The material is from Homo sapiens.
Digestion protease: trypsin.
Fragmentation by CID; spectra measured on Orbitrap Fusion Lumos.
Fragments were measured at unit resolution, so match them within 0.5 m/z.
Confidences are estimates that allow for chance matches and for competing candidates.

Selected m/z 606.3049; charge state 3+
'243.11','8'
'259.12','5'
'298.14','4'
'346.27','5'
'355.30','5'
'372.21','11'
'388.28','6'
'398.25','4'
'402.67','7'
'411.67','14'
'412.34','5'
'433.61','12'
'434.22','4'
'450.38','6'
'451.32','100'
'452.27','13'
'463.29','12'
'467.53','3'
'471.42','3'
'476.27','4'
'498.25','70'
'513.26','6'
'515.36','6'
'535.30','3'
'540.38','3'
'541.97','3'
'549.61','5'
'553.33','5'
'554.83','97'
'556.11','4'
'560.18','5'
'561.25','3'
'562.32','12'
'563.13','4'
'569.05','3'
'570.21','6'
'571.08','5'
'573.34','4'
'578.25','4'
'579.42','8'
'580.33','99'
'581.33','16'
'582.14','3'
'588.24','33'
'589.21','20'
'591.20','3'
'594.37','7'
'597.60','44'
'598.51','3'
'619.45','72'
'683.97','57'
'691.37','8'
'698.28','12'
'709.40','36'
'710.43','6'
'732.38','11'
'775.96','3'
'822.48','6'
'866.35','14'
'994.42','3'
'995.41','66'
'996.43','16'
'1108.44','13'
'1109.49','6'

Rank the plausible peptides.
{"(tmtpro)-EC(mmts)DPAELEEK(tmtpro)": 0.99}

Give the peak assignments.
451.32 y1, 580.33 y2, 709.40 y3, 355.30 y3^2, 822.48 y4, 411.67 y4^2, 476.27 y5^2, 434.22 b1, 698.28 b3, 866.35 b5, 433.61 b5^2, 995.41 b6, 498.25 b6^2, 1108.44 b7, 554.83 b7^2, 619.45 b8^2, 683.97 b9^2, 562.32 y2-H2O, 691.37 y3-H2O, 452.27 y1 isotope, 563.13 y2-H2O isotope, 581.33 y2 isotope, 710.43 y3 isotope, 996.43 b6 isotope, 1109.49 b7 isotope

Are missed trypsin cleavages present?
Missed cleavages: none.

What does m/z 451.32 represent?
mz=451.32; ion=y1; description=the last residue (K), charge 1+